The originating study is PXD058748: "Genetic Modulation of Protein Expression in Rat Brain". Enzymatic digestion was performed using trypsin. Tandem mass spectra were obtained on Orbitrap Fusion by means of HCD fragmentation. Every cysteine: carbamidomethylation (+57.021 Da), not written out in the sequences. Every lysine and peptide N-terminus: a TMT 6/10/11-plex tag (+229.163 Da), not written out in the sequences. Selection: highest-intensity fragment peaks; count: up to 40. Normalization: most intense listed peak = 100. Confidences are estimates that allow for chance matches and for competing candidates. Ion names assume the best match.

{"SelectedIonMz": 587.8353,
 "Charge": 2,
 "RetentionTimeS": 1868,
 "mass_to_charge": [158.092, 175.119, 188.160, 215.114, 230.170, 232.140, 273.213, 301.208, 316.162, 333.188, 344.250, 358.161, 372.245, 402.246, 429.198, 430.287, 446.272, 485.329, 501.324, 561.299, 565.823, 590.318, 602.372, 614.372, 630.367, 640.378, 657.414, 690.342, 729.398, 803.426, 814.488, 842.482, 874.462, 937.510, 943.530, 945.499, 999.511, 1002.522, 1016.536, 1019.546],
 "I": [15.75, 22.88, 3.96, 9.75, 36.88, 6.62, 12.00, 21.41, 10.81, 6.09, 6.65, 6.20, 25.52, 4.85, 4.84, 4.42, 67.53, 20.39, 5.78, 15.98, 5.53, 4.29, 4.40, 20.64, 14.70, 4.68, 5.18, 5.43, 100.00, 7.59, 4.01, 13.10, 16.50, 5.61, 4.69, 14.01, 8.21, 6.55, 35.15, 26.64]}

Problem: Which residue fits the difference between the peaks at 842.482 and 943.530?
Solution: Spacing 101.048 -> threonine (T), residue mass 101.048.

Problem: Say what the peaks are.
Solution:
158.092 y_1-NH3
175.119 y_1
215.114 y_2-NH3
230.170 cleaved tag
232.140 y_2
273.213 a_1
301.208 b_1
316.162 y_3-NH3
333.188 y_3
344.250 a_2
358.161 internal-LED
372.245 b_2
429.198 internal-ALED
446.272 y_4
485.329 b_3
561.299 y_5
614.372 b_4
690.342 y_6
729.398 b_5
803.426 y_7
814.488 a_6
842.482 b_6
874.462 y_8
943.530 b_7

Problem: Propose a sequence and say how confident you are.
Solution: AALEDLTGR 0.99

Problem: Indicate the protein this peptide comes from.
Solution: Kinectin 1 (Ktn1, A0A8I6A4W2), residues 883 to 891.

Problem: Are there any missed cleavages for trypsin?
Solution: Count: 0.

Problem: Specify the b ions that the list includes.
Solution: b1, b2, b3, b4, b5, b6 and b7.